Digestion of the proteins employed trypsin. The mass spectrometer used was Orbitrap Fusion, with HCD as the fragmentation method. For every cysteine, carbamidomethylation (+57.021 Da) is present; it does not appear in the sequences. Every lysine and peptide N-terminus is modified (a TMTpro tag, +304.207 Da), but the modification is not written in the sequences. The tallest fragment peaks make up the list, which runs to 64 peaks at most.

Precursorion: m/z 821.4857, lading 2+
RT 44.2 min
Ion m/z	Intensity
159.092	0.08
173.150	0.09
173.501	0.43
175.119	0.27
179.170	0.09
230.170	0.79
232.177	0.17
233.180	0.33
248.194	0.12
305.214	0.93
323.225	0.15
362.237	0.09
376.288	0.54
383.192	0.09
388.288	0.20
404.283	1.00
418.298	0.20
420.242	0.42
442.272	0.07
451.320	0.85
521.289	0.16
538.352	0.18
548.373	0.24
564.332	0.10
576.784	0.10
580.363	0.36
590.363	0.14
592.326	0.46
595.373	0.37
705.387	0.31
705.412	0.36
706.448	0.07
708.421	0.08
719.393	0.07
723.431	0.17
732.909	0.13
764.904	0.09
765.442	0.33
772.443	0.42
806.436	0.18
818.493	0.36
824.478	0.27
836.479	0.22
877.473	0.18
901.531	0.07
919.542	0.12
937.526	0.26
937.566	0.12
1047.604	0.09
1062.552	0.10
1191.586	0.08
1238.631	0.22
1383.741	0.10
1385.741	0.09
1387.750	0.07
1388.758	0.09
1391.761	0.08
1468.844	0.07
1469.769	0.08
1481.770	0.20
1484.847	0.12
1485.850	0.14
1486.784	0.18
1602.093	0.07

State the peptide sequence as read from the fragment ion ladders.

Precursor record: m/z 821.4857 | charge 2+ | neutral mass 1640.957 Da.

The y series is read from the C-terminus and starts from water plus a proton (19.018):
y1 451.320: +432.302 = K(+304.21)
y2 538.352: +87.032 = S
y3 595.373: +57.021 = G
y4 723.431: +128.058 = Q
y5 824.478: +101.047 = T
y6 937.566: +113.088 = L/I
From the last y ion to the whole peptide (MH+): 704.40 = residues left unassigned

The b ions, taken from the N-terminus, build up from a proton (1.007):
b1 420.242: +419.235 = D with the terminal +304.21
b2 521.289: +101.047 = T
b3 592.326: +71.037 = A
b4 705.412: +113.086 = L/I
b5 818.493: +113.081 = L/I
b6 919.542: +101.049 = T
b7 1047.604: +128.062 = Q
From: last b ion; to: whole peptide (MH+ - H2O); difference: 576.35 = residues left unassigned

This spectrum was matched to DTALLTQGSK, which has a computed mass of 1640.959 Da. The ladders do not distinguish L from I.

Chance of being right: 0.99
Peaks accounted for: [(305.214, "tag ion"), (420.242, "b1+"), (451.320, "y1+"), (521.289, "b2+"), (538.352, "y2+"), (564.332, "a3+"), (592.326, "b3+"), (595.373, "y3+"), (705.412, "b4+"), (723.431, "y4+"), (818.493, "b5+"), (824.478, "y5+"), (901.531, "b6-H2O+"), (919.542, "b6+"), (937.566, "y6+"), (1047.604, "b7+")]